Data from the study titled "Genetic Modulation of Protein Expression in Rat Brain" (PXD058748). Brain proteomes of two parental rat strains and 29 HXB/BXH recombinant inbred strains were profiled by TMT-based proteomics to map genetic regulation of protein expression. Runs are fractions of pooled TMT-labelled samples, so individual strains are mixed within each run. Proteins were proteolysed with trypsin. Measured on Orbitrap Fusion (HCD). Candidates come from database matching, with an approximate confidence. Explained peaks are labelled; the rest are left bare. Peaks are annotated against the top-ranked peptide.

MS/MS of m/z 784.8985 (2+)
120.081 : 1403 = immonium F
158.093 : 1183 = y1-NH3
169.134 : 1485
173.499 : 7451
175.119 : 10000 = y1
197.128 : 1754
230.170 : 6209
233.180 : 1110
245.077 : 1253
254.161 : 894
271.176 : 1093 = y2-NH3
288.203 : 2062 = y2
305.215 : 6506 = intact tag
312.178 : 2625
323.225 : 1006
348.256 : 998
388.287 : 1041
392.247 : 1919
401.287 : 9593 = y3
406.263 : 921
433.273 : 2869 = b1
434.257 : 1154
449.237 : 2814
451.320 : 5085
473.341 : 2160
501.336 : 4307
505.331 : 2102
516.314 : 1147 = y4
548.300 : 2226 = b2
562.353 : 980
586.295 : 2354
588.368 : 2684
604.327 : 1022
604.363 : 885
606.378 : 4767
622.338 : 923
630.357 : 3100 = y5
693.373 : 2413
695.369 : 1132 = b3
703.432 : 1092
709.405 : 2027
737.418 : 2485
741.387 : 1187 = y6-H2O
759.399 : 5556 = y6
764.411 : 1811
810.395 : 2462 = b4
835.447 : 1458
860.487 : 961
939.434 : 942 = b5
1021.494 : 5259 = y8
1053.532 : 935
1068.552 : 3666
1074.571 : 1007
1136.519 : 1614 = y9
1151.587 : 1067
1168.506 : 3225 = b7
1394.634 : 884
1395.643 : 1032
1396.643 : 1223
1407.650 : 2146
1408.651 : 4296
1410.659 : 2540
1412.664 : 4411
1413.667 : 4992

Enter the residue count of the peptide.
Its length is 10 residues.

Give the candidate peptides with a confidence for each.
(tmtpro)-QDFDENDILR [99%]

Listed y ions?
y1, y2, y3, y4, y5, y6, y8 and y9.